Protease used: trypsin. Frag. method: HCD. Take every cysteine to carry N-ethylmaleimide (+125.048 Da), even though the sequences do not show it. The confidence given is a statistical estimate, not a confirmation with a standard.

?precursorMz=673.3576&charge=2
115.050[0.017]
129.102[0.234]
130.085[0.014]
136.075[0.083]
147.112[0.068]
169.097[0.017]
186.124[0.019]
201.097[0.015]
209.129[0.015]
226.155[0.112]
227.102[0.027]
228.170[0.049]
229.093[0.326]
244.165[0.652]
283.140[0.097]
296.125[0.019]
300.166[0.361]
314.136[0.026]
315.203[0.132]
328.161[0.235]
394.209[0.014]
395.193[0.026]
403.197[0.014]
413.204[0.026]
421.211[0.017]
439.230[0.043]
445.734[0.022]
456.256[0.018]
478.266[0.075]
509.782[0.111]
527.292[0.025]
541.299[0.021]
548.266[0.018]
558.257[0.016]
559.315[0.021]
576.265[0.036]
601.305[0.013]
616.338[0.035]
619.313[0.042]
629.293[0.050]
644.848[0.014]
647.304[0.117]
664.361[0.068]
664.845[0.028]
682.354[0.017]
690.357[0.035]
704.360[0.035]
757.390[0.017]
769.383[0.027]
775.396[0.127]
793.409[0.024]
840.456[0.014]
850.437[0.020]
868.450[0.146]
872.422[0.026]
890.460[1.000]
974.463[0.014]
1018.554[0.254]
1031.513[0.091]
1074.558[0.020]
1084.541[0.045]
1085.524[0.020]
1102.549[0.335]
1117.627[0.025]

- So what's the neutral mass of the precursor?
  By the relation M = (m/z − 1.00728) × 2, M is 1344.701 Da.

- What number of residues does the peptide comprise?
  13 residues in total.

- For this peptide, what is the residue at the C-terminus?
  Lysine, i.e. K.

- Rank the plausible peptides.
  GGNVKPESVYAPK (almost certain, 99%)

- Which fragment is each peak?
  b2 = 115.050, y1-H2O = 129.102, y1-NH3 = 130.085, imm Y = 136.075, y1 = 147.112, internal-AP = 169.097, a3 = 201.097, y2-H2O = 226.155, internal-PE = 227.102, internal-VK = 228.170, b3 = 229.093, y2 = 244.165, internal-PES-H2O = 296.125, a4 = 300.166, internal-PES = 314.136, y3 = 315.203, b4 = 328.161, internal-PESV = 413.204, b5-NH3 = 439.230, y8^2 = 445.734, b5 = 456.256, y4 = 478.266, y9^2 = 509.782, y10^2 = 559.315, internal-PESVY = 576.265, y11^2 = 616.338, y12^2 = 644.848, internal-PESVYA = 647.304, y6 = 664.361, parent-NH3^2 = 664.845, b7 = 682.354, b8 = 769.383, y7-H2O = 775.396, y7 = 793.409, a9 = 840.456, b9-H2O = 850.437, b9 = 868.450, y8 = 890.460, y9 = 1018.554, b10 = 1031.513, a11 = 1074.558, b11-H2O = 1084.541, b11-NH3 = 1085.524, b11 = 1102.549, y10 = 1117.627

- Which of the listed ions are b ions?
  b2, b3, b4, b5, b7, b8, b9, b10 and b11.

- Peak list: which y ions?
  y1, y2, y3, y4, y6, y7, y8, y9, y10, y11 and y12.

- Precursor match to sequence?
  -2.3 ppm, based on a calculated m/z of 673.3592.

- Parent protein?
  Argininosuccinate synthase (RHTO0S_04e10814g, A0A061AQK2, Rhodotorula toruloides), residues 427 to 439 (shared; other genes: 2).